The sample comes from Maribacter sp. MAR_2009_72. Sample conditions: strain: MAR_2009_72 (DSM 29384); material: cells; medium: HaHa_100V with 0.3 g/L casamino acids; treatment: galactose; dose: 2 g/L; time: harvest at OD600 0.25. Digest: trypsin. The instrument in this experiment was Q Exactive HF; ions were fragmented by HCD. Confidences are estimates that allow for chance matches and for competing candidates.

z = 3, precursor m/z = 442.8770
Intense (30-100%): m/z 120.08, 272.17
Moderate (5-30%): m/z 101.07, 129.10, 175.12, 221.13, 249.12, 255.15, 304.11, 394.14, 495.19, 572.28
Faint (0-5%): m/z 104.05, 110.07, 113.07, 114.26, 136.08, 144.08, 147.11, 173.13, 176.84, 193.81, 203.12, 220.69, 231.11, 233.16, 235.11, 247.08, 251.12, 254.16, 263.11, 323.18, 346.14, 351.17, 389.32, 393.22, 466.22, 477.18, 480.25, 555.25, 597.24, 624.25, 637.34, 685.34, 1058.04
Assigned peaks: 175.12 (y1+ +R); 272.17 (y2+ +P); 572.28 (y5+ +QGD); 249.12 (b2+ +TF); 495.19 (b4+ +MD); 254.16 (y2-H2O+); 255.15 (y2-NH3+); 555.25 (y5-NH3+); 231.11 (b2-H2O+); 477.18 (b4-H2O+); 624.25 (b5-H2O+); 221.13 (a2+); 247.08 (MD internal); 394.14 (FMD internal); 101.07 (Imm-Q); 104.05 (Imm-M); 120.08 (Imm-F)
Proposed peptides:
1. TFMDFLQGDPR | confident
Modifications: none
Precursor error: +1.3 ppm
Intensity explained: 74%
Bond coverage: 5 of 10
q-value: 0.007
Observed mass: 1325.609 Da